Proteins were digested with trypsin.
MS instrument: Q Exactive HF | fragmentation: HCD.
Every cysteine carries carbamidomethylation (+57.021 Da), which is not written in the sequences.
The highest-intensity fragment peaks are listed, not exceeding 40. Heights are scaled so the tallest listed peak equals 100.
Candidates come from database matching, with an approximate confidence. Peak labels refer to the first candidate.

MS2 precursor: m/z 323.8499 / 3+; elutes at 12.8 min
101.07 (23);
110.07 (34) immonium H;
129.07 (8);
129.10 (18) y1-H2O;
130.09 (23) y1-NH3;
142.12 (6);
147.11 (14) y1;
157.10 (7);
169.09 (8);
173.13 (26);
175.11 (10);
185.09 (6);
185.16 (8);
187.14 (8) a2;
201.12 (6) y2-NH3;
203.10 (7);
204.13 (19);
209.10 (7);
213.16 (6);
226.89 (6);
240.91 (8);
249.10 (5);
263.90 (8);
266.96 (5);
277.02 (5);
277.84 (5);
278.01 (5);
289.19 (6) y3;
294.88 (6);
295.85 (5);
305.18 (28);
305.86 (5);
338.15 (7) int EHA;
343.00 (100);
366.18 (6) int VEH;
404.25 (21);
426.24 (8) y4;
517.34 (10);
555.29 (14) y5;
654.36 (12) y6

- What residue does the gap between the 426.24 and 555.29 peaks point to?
  The gap comes to 129.05. The residue that fits is glutamate (E), residue mass 129.04.

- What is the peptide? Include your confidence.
  ITTVEHAAK
Probability: 0.99

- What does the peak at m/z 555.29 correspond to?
  The identity of the m/z 555.29 peak is y5: the last 5 residues (EHAAK), charge 1+.

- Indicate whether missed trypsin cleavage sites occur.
  Missed cleavages: none.